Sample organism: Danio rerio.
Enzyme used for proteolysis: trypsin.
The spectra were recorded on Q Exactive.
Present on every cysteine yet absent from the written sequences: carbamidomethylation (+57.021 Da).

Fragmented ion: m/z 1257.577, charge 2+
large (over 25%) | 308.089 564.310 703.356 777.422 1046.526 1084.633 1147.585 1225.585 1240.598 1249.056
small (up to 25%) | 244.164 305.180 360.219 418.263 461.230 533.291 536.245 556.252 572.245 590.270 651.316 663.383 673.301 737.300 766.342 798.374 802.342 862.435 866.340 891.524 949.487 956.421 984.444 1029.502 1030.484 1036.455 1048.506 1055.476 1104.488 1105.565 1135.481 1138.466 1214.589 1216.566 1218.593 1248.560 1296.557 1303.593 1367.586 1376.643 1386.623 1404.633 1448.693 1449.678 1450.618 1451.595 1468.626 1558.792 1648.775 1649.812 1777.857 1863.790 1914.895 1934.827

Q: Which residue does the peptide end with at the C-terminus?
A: Lysine, i.e. K.

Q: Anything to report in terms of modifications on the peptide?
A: Yes, it is modified: oxidation on M4.

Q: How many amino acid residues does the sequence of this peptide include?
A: 23 residues in total.

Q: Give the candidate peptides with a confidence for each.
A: SVEM(ox)HHESLTEATPGDNVGFNVK
Certainty: 0.99
Also possible: -

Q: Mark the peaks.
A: 1046.526 (y10), 1225.585 (parent-CH4SO²⁺), 564.310 (y5), 777.422 (y7), 1249.056 (parent-NH3²⁺), 1147.585 (y11), 1914.895 (y18), 949.487 (y9), 1303.593 (b12-CH4SO), 1248.560 (parent-H2O²⁺), 1450.618 (b13-H2O), 1404.633 (b13-CH4SO), 802.342 (b7-CH4SO), 1367.586 (b12), 1468.626 (b13), 866.340 (b7), 1218.593 (y12), 360.219 (y3), 1777.857 (y17), 1448.693 (y14), 1296.557 (b11), 536.245 (b5-CH4SO), 663.383 (y6), 673.301 (b6-CH4SO), 737.300 (b6), 1029.502 (y10-NH3)

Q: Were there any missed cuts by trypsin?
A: Missed sites: 0.

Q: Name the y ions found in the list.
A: y3, y5, y6, y7, y9, y10, y11, y12, y14, y17 and y18.

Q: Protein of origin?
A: Elongation factor 1-alpha (eef1a, Q92005), residues 291 to 313.